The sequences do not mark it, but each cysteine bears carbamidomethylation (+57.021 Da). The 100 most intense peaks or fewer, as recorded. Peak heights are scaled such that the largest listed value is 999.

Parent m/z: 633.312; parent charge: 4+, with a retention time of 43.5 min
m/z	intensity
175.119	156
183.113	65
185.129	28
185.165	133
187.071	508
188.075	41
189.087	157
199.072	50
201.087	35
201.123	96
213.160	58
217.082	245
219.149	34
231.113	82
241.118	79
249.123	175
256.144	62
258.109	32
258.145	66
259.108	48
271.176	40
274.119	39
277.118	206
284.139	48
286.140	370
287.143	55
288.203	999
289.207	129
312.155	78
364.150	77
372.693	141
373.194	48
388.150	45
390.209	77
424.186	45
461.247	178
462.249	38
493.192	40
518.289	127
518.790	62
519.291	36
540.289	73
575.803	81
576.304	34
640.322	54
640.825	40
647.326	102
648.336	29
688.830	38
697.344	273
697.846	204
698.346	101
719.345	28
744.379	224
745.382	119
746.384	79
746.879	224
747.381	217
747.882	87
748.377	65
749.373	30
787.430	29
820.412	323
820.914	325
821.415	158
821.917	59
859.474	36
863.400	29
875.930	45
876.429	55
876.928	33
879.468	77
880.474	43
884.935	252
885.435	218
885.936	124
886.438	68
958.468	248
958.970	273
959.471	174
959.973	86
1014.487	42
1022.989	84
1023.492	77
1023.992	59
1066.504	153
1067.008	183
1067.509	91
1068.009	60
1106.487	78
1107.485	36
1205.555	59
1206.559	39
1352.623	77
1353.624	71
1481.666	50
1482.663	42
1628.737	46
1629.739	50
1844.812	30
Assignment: DAVLSEFEFVNEDRPLEHDLR, secure
Modifications: none
Molecular formula: C111H168N30O38
Calculated mass: 2529.2136 Da
Cleavages seen: 16 of 20
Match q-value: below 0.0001
Precursor neutral mass: 2529.219 Da
Residues whose order the peaks leave open: D1-A2, P15-E17, H18-D19
Fragment matches: 175.119 is y1, 183.113 is internal LS-H2O, 185.165 is internal VL-CO, 187.071 is b2, 188.075 is b2+i, 189.087 is internal SE-CO, 199.072 is internal SE-H2O, 201.123 is internal LS, 213.160 is internal VL, 217.082 is internal SE, 249.123 is internal EF-CO, 258.145 is a3, 259.108 is internal EF-H2O, 271.176 is y2-NH3, 277.118 is internal EF, 286.140 is b3, 287.143 is b3+i, 288.203 is y2, 289.207 is y2+i, 364.150 is internal SEF, 424.186 is internal FEF, 493.192 is internal SEFE, 518.289 is y8²⁺, 518.790 is y8²⁺+i, 519.291 is y8²⁺+2i, 540.289 is y4, 575.803 is y9²⁺, 576.304 is y9²⁺+i, 640.322 is y10²⁺, 640.825 is y10²⁺+i, 688.830 is y11-NH3²⁺, 697.344 is y11²⁺, 697.846 is y11²⁺+i, 698.346 is y11²⁺+2i, 746.879 is y12²⁺, 747.381 is y12²⁺+i, 747.882 is y12²⁺+2i, 748.377 is y12²⁺+3i, 820.412 is y13²⁺, 820.914 is y13²⁺+i, 821.415 is y13²⁺+2i, 821.917 is y13²⁺+3i, 875.930 is y14-H2O²⁺, 876.429 is y14-H2O²⁺+i, 876.928 is y14-H2O²⁺+2i, 879.468 is y7, 880.474 is y7+i, 884.935 is y14²⁺, 885.435 is y14²⁺+i, 885.936 is y14²⁺+2i, 886.438 is y14²⁺+3i, 958.468 is y15²⁺, 958.970 is y15²⁺+i, 959.471 is y15²⁺+2i, 959.973 is y15²⁺+3i, 1022.989 is y16²⁺, 1023.492 is y16²⁺+i, 1023.992 is y16²⁺+2i, 1066.504 is y17²⁺, 1067.008 is y17²⁺+i, 1067.509 is y17²⁺+2i, 1068.009 is y17²⁺+3i
Apparently also in the isolation window: AEGINYEAASFPWAASGR [z=3] - 201.087 is b2, 258.109 is b3, 390.209 is y4, 461.247 is y5, 647.326 is y6, 744.379 is y7

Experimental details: The sample is from Aliivibrio salmonicida LFI1238. Proteolysis: trypsin. The mass spectrometer used was Q Exactive, with HCD as the fragmentation method.